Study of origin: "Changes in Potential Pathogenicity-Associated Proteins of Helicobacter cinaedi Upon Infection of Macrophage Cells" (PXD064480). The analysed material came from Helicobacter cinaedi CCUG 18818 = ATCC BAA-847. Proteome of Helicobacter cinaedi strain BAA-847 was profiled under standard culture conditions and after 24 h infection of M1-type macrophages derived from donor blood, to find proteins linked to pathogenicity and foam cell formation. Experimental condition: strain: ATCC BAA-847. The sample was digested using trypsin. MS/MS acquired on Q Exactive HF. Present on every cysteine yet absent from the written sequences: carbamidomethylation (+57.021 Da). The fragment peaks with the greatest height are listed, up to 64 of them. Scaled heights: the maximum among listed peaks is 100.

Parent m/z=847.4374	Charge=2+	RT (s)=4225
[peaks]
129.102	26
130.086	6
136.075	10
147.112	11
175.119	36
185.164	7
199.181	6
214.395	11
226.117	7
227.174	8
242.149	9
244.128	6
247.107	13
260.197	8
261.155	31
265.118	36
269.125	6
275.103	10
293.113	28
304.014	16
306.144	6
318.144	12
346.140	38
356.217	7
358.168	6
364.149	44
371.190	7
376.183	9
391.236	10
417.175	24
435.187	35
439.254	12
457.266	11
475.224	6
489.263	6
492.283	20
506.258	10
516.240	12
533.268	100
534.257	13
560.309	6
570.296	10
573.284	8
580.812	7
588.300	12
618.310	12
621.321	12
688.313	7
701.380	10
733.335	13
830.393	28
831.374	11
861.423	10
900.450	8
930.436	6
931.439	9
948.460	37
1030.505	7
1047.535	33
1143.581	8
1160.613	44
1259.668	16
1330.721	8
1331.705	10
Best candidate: EYAAVLVSKDELDNK, probability 0.99
Mods: none
Calculated mass: 1692.8570 Da
Explained intensity: 59%
Protein's organism: Helicobacter cinaedi
Neutral mass: 1692.860 Da
Residues whose order the peaks leave open: E1-Y2
Fragment ions:
ion	m/z
y1+	147.112
y2+	261.155
y3+	376.183
y4+	489.263
y5+	618.310
y6+	733.335
y7+	861.423
y8+	948.460
y9+	1047.535
y10+	1160.613
y10++	580.812
y11+	1259.668
y12+	1330.721
y13++	701.380
b2+	293.113
b3+	364.149
b4+	435.187
b5+	534.257
y1-H2O+	129.102
y1-NH3+	130.086
y2-NH3+	244.128
y3-H2O+	358.168
y8-H2O+	930.436
y8-NH3+	931.439
y9-NH3+	1030.505
y10-NH3+	1143.581
b2-H2O+	275.103
b3-H2O+	346.140
b4-H2O+	417.175
b5-H2O+	516.240
a2+	265.118
a5+	506.258
AAV internal	242.149
YAA internal	306.144
imm(Y)	136.075